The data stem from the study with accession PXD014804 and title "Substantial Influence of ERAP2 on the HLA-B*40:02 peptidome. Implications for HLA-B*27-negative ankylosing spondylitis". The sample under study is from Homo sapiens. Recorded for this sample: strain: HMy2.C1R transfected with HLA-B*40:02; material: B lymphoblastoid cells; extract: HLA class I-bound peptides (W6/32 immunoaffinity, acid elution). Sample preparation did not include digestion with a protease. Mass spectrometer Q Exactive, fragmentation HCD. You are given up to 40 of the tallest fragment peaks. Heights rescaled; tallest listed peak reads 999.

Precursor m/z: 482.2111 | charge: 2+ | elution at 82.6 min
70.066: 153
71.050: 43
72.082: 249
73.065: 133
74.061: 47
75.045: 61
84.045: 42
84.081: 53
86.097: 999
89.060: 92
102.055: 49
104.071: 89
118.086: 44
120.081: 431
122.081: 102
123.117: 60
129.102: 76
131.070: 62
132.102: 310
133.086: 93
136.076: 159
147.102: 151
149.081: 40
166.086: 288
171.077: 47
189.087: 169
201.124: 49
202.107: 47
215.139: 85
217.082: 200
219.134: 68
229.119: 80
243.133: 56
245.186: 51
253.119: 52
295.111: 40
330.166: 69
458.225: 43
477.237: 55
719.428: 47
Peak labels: imm(L/I) at 86.10, imm(F) at 120.08, y1 at 166.09, b2 at 217.08, a2 at 189.09, internal EL-CO at 215.14, b3 at 330.17, internal EL at 243.13, b4 at 477.24, y2 at 253.12, imm(E) at 102.06, imm(E-H2O) at 84.05, internal FM(+15.99) at 295.11
Interpretation: SELFM(+15.99)SSF
Confidence in the match: 0.99
Elemental formula: C43H62N8O15S
Theoretical neutral mass: 962.4055 Da
Share of listed intensity explained: 51%
Observed mass: 962.408 Da